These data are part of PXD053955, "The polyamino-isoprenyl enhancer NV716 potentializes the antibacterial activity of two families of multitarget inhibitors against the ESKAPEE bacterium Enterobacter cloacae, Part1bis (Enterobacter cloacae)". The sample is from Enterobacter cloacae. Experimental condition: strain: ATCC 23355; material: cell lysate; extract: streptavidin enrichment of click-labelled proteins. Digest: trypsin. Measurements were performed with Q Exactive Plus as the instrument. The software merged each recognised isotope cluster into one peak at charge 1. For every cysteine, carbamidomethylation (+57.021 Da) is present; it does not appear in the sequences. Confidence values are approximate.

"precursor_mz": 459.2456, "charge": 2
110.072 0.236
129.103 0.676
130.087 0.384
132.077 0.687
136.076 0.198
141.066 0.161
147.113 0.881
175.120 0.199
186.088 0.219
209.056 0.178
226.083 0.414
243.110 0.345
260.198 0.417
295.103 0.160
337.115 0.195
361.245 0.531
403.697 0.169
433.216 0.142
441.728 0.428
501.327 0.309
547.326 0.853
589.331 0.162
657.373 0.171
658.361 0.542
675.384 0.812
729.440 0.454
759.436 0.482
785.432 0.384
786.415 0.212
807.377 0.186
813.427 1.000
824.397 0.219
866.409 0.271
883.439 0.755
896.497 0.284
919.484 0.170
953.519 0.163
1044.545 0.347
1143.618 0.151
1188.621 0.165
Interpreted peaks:
129.103,y1-H2O
130.087,y1-NH3
147.113,y1
226.083,b2-NH3
243.110,b2
260.198,y2
361.245,y3
547.326,y4
657.373,y5-H2O
658.361,y5-NH3
675.384,y5
785.432,y6-H2O
786.415,y6-NH3
Suggested sequence: NQQWTLK (99%)
Elemental formula: C41H64N12O12; Monoisotopic mass: 916.4767 Da; Precursor error: -0.0 ppm; Observed mass: 916.477 Da; Order not fixed by the main ion series: N1-Q2